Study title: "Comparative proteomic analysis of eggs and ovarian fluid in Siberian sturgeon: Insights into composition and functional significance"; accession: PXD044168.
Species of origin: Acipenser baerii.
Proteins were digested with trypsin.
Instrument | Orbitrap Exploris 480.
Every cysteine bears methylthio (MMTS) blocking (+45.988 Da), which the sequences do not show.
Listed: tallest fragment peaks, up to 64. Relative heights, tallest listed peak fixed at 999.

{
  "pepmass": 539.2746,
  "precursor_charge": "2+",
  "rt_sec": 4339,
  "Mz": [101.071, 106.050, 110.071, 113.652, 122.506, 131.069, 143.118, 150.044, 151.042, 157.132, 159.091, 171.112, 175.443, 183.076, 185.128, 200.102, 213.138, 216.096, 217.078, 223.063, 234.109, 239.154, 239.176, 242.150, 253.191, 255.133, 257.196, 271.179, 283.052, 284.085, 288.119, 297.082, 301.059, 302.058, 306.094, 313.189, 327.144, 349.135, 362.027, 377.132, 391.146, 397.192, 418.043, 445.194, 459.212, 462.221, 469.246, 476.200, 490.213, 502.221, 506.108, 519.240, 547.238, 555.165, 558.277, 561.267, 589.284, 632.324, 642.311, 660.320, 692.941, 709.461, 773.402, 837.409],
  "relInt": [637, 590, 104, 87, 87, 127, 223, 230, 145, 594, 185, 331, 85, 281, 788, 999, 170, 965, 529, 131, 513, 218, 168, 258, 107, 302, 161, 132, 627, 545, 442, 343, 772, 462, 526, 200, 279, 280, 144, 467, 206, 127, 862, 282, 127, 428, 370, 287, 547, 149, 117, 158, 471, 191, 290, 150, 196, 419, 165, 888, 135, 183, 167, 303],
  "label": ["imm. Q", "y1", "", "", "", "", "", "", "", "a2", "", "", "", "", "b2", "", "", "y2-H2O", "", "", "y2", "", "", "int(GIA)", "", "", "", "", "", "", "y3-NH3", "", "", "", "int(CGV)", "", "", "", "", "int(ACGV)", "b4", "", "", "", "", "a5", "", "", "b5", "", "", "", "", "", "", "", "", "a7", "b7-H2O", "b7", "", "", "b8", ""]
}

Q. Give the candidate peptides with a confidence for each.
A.
- LACGVIGIAQS (prob. 99%)